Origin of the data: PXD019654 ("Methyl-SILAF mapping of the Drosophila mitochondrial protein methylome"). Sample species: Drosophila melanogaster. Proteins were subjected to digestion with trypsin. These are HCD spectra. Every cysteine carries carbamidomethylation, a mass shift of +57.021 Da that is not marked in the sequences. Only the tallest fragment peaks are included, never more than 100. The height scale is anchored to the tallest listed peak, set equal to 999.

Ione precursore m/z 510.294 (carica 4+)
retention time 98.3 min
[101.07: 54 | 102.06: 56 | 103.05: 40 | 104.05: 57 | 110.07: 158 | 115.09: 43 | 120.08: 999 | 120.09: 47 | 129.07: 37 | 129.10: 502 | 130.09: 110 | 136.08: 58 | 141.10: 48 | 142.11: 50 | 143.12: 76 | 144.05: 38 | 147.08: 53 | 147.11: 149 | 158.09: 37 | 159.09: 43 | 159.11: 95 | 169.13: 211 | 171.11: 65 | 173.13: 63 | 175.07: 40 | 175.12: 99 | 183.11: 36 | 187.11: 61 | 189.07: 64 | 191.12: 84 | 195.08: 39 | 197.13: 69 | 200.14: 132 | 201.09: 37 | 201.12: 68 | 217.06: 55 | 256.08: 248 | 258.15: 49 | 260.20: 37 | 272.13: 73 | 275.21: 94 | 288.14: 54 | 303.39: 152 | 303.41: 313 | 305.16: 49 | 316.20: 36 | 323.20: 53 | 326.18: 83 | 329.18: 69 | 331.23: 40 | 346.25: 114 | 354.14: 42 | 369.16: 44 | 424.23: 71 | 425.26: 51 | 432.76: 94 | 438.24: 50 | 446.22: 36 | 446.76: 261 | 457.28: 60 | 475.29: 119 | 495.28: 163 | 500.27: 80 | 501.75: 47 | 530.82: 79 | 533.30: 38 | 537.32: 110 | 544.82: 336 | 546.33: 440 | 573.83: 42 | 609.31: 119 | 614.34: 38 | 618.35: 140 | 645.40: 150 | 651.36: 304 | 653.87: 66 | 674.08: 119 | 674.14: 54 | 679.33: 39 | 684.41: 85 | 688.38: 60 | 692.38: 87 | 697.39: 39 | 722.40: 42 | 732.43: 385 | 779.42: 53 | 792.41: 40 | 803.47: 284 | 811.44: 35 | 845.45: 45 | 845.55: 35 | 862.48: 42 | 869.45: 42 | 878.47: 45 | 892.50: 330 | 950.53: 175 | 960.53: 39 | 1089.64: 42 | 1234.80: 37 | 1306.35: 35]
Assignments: 101.07 (imm Q), 102.06 (imm E), 110.07 (imm H), 120.08 (imm F), 129.10 (y1-H2O), 130.09 (y1-NH3), 143.12 (internal-LG-CO), 147.11 (y1), 159.11 (internal-SV-CO), 169.13 (internal-PV-CO), 171.11 (internal-LG), 187.11 (internal-SV), 197.13 (internal-PV), 200.14 (internal-AK), 201.09 (internal-AE), 258.15 (internal-ASV), 272.13 (internal-AEA), 275.21 (y2), 305.16 (b6^2), 323.20 (y6^2), 326.18 (b4-H2O), 329.18 (internal-EAK), 346.25 (y3), 438.24 (b9-NH3^2), 446.76 (b9^2), 457.28 (y4-H2O), 475.29 (y4), 495.28 (b10^2), 544.82 (b11^2), 546.33 (y5), 573.83 (y11^2), 609.31 (b6), 618.35 (b12^2), 645.40 (y6), 653.87 (b13^2), 688.38 (b14-H2O^2), 697.39 (b14^2), 722.40 (b7), 732.43 (y7), 779.42 (b8), 803.47 (y8), 892.50 (b9), 950.53 (y9)
What it could be:
1. KGGTQHLGLPVFASVAEAKK (99%)
Calculated mass: 2037.1371 Da
Intensity explained: 63%
Protein's organism: Drosophila melanogaster
Neutral mass: 2037.147 Da
Residues the ladder does not order: K1-H6